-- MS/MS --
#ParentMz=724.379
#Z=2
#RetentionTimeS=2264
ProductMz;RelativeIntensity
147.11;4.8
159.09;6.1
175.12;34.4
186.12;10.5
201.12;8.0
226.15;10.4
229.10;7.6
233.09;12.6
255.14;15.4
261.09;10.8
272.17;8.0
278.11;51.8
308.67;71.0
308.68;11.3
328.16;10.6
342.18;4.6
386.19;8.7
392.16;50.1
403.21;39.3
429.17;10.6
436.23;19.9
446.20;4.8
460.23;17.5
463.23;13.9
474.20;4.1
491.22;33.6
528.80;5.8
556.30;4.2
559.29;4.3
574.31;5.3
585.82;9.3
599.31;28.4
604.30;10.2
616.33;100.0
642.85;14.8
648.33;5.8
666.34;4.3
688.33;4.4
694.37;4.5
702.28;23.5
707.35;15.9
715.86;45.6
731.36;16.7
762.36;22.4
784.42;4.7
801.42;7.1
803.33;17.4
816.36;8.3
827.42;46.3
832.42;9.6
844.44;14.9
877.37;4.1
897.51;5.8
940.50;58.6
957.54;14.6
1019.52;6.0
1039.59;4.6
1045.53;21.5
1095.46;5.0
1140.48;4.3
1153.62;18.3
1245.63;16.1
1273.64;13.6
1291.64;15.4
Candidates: {"YNNVLLDGRPMR": "confident"}
Modifications: none
Theoretical neutral mass: 1446.7402 Da
Explained intensity: 64%
Backbone bonds with an ion: 9 of 11
Measured neutral mass: 1446.743 Da
Stretches of unproven order: G8-R9, P10-M11
Interpreted peaks: 175.12 (y1); 229.10 (PM internal); 261.09 (b2-NH3); 278.11 (b2); 328.16 (NNV internal); 386.19 (y3-NH3); 392.16 (b3); 403.21 (y3); 463.23 (a4); 474.20 (b4-NH3); 491.22 (b4); 528.80 (y9²⁺); 585.82 (y10²⁺); 599.31 (y5-NH3); 604.30 (b5); 616.33 (y5); 642.85 (y11²⁺); 715.86 (prec-NH3²⁺); 731.36 (y6); 827.42 (y7-NH3); 832.42 (b7); 844.44 (y7); 940.50 (y8-NH3); 957.54 (y8); 1045.53 (b9); 1153.62 (y10-NH3); 1245.63 (a11); 1273.64 (b11)

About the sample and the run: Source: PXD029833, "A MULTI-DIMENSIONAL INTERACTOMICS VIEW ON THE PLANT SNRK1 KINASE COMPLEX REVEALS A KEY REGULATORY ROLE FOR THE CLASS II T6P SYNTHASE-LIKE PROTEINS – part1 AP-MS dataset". The sample was taken from Arabidopsis thaliana. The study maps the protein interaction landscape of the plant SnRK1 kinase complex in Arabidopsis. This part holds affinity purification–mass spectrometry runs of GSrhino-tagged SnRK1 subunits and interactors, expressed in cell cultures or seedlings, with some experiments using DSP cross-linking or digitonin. Enzymatic digestion was performed using trypsin.